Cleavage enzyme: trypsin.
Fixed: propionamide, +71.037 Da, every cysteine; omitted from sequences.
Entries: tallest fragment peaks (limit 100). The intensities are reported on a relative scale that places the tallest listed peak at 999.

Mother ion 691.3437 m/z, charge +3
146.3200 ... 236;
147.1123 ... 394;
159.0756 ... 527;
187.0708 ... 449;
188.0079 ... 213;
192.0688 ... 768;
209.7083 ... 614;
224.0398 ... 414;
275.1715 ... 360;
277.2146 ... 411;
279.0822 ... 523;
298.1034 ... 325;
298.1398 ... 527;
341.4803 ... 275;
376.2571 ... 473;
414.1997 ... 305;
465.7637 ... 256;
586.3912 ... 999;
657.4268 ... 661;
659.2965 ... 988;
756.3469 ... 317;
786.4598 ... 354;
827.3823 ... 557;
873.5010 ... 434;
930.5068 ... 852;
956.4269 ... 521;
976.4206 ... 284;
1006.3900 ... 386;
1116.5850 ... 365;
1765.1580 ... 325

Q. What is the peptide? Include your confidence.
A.
- ASGDKEAPAEGEGSEAPITKK	0.99

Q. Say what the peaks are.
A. y1 = 147.1123, b2 = 159.0756, int EG = 187.0708, int EAP = 298.1398, y3 = 376.2571, b9²⁺ = 414.1997, y9²⁺ = 465.7637, y5 = 586.3912, y6 = 657.4268, b7 = 659.2965, b8 = 756.3469, b9 = 827.3823, y8 = 873.5010, b10 = 956.4269, y11 = 1116.5850